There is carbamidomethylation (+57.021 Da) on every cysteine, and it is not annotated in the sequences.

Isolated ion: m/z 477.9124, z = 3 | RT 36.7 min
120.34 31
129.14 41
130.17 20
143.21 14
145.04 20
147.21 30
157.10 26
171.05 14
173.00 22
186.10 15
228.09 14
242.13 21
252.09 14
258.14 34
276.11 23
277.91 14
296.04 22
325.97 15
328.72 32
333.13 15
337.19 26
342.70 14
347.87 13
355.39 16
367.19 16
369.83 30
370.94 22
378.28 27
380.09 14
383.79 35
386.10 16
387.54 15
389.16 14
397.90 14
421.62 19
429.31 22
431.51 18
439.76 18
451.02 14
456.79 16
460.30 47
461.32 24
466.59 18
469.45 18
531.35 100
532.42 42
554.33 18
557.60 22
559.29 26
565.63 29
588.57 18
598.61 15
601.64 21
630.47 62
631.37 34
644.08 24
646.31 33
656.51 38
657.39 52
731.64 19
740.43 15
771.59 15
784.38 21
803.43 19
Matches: {"GSSAHNFTVAALEK": 0.99}
Modifications: none
Elemental formula: C62H98N18O21
Monoisotopic mass: 1430.7154 Da
Precursor mass error: -0.0 ppm
Share of listed intensity explained: 35%
Bonds covered: 10 of 13
Precursor neutral mass: 1430.715 Da
Annotation: y1 = 147.21, y2 = 276.11, y3 = 389.16, y4 = 460.30, y5 = 531.35, y6 = 630.47, y7 = 731.64, y8++ = 439.76, y10++ = 565.63, b2 = 145.04, b6 = 554.33, b6++ = 277.91, y1-H2O = 129.14, F immonium = 120.34, y5 isotope = 532.42, y6 isotope = 631.37

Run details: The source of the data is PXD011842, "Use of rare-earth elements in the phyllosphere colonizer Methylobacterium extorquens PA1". This one is from Methylorubrum extorquens PA1. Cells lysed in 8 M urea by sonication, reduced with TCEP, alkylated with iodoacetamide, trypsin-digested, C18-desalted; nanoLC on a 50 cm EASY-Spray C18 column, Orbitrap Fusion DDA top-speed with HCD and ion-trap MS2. Digestion enzyme: trypsin. Tandem mass spectra were obtained on Orbitrap Fusion by means of HCD fragmentation. Expect fragment mass errors of up to 0.5 m/z.